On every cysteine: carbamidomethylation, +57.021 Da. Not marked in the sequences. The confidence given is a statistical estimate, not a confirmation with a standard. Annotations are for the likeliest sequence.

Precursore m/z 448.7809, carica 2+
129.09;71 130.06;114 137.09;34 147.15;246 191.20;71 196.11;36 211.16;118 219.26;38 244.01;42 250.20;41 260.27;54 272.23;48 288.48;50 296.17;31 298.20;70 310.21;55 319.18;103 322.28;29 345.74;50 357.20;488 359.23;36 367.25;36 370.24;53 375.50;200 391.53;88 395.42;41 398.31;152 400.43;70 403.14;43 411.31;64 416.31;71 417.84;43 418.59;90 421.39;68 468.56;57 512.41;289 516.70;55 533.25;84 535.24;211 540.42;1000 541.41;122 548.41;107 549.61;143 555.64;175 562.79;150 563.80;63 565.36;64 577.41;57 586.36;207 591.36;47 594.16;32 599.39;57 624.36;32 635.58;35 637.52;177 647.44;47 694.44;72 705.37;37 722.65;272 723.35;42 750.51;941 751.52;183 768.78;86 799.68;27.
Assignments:
y(1)	147.15
y(2)	260.27
y(3)	357.20
y(5)	599.39
b(2)	298.20
b(3)	411.31
b(4)	540.42
b(5)	637.52
b(6)	750.51
y(1)-17	130.06
a(4)	512.41
b(4) isotope	541.41
b(6) isotope	751.52
Peptide matches:
1) [+27.9949]-LRLEPLK (leaning)
Observed mass: 895.547 Da

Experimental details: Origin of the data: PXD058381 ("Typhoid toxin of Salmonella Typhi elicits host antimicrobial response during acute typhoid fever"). The sample comes from Homo sapiens. Experimental condition: material: blood plasma, immunodepleted of 14 abundant proteins. Peptides were generated by digestion with trypsin. Fragmentation was carried out by CID, with LTQ Orbitrap Elite as the instrument. Fragment masses are of low resolution, good to about 0.5 m/z.